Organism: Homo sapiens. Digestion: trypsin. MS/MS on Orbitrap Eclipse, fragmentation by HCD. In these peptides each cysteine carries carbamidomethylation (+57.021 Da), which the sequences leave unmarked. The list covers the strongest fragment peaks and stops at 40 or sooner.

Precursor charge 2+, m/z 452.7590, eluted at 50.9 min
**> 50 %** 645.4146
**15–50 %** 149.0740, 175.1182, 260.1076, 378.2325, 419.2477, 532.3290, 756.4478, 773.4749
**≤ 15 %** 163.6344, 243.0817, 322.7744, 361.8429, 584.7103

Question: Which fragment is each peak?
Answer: 645.4146 y5; 532.3290 y4; 260.1076 b2; 756.4478 y6-NH3; 773.4749 y6; 419.2477 y3; 175.1182 y1; 243.0817 b2-NH3

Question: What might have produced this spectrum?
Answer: MQILMIR, probability 99%

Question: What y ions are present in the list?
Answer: y1, y3, y4, y5 and y6.

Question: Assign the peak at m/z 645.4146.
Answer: At m/z 645.4146: y5, corresponding to the last 5 residues (ILMIR), charge 1+.

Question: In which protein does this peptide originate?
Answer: Vascular endothelial growth factor B (VEGFB, P49765), residues 99 to 105.

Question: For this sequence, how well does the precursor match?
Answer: The calculated value is m/z 452.7590, and the resulting error is 0.0 ppm.